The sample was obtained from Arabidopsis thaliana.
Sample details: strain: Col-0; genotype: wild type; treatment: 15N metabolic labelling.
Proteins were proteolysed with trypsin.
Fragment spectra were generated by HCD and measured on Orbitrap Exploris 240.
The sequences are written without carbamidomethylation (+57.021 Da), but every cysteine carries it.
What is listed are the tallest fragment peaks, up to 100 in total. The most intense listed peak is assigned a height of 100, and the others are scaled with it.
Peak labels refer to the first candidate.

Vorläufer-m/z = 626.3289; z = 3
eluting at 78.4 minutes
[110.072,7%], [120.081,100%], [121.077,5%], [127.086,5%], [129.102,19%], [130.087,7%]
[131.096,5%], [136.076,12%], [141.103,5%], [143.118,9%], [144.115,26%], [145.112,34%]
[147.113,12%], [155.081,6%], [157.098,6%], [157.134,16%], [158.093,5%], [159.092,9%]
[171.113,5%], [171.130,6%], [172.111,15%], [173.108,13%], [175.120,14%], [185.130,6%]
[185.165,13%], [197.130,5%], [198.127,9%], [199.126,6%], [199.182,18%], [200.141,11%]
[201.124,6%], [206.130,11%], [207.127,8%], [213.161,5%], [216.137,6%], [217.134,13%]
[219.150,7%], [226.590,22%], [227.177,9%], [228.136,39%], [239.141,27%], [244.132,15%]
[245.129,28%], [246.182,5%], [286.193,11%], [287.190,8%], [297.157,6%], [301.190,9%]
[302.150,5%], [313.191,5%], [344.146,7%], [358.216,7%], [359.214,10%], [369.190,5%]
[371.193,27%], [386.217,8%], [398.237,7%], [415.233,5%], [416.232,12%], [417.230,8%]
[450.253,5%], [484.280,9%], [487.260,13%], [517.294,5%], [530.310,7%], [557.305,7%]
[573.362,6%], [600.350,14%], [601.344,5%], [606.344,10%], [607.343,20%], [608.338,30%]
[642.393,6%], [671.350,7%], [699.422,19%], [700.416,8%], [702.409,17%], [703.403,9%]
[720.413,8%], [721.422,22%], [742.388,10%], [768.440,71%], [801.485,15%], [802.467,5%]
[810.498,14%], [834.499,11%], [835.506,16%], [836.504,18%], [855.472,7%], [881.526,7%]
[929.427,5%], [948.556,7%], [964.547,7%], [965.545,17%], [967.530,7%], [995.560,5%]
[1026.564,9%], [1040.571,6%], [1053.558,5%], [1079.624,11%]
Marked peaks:
  120.081 F immonium
  608.338 y(11)-H2O²⁺
  129.102 y(1)-H2O
  702.409 y(6)
  157.134 a(2)
  801.485 y(7)
  147.113 y(1)
  287.190 y(5)²⁺
  130.087 y(1)-NH3
  948.556 y(8)
  573.362 y(5)
  185.130 b(2)
  246.182 y(2)
  929.427 b(9)
  313.191 b(3)
Shortlist:
#1 AIQDTDVDAFVEDVLVK (prob. 0.99)
Molecular formula: C83H133N19O30 | Calculated monoisotopic mass: 1875.9466 Da | Error: +9.7 ppm | Bonds covered: 8 of 16 | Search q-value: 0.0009